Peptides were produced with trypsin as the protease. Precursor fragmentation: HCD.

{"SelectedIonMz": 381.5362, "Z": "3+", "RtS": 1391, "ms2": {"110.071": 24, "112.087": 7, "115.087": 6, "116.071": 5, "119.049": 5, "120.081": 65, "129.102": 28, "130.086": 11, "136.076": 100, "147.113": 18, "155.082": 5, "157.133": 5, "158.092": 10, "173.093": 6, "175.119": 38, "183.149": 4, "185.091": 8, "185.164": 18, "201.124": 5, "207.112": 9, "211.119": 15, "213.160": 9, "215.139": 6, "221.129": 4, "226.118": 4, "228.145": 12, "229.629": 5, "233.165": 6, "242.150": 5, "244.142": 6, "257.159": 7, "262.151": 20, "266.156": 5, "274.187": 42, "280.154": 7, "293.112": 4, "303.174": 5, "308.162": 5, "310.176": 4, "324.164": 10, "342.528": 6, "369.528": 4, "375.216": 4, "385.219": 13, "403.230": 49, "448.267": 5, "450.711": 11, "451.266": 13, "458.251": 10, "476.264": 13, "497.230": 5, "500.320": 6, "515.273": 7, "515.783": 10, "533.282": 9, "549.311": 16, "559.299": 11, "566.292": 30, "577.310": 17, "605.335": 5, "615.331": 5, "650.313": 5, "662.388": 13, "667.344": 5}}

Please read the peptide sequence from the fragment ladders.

The precursor at m/z 381.5362, charge 3+, has a neutral mass of 1141.587 Da.

The y series goes from the C-terminus, and its starting value is water plus a proton (19.018):
y1 175.119: +156.101 = R
y2 274.187: +99.068 = V
y3 403.230: +129.043 = E
y4 566.292: +163.062 = Y
y5 667.344: +101.052 = T
The whole peptide (MH+) lies 475.25 above the last y ion, matching a gap, left open

In the b series, reading runs from the N-terminus and begins at a proton (1.007):
b2 228.145: +227.138 = possibly A + R, or L/I + N, or Q + V
b3 375.216: +147.071 = F
b4 476.264: +101.048 = T
b5 577.310: +101.046 = T

Combined: [gap 227.138]FTTYEVR. These steps give only the mass of each gap.

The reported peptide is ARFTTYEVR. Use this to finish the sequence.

- AR: calculated 227.138, observed 227.138
The peptide's calculated mass is 1141.588 Da.

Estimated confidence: confident
Identified fragments:
112.09: R-NH3 immonium
120.08: F immonium
136.08: Y immonium
158.09: y1-NH3
175.12: y1
211.12: b2-NH3
228.15: b2
229.63: b4-H2O^2
257.16: y2-NH3
274.19: y2
280.15: b5-H2O^2
293.11: internal YE
375.22: b3
385.22: y3-H2O
403.23: y3
448.27: a4
458.25: b4-H2O
476.26: b4
549.31: a5
559.30: b5-H2O
566.29: y4
577.31: b5
650.31: y5-NH3
667.34: y5